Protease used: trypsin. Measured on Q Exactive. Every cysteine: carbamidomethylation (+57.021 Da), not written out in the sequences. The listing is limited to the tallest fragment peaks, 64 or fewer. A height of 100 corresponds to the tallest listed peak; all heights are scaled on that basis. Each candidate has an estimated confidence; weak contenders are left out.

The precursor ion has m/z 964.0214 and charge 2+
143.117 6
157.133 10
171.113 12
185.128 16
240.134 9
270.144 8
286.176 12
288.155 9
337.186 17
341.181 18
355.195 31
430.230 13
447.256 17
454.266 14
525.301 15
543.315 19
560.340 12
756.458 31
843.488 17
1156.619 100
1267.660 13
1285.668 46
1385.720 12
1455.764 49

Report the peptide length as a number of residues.
19 amino acid residues.

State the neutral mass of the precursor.
Multiplying (m/z − 1.00728) by 2 gives a neutral mass of 1926.028 Da.

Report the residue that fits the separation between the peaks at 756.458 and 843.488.
It works out to 87.030, which fits serine (S) (residue mass 87.032).

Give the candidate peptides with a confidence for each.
{"AITSVAVEPTDSPVITQAK": 0.99}

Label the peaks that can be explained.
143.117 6 VA-CO internal
157.133 10 a2
171.113 12 VA internal
185.128 16 b2
240.134 9 n/a
270.144 8 TSV-H2O internal
286.176 12 b3
288.155 9 TSV internal
337.186 17 n/a
341.181 18 n/a
355.195 31 b4-H2O
430.230 13 y4-NH3
447.256 17 y4
454.266 14 b5-H2O
525.301 15 b6-H2O
543.315 19 b6
560.340 12 y5
756.458 31 y7
843.488 17 y8
1156.619 100 y11
1267.660 13 y12-H2O
1285.668 46 y12
1385.720 12 n/a
1455.764 49 y14

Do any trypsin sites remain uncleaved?
No, none.

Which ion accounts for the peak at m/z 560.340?
For m/z 560.340, the assignment is y5: the last 5 residues (ITQAK), charge 1+.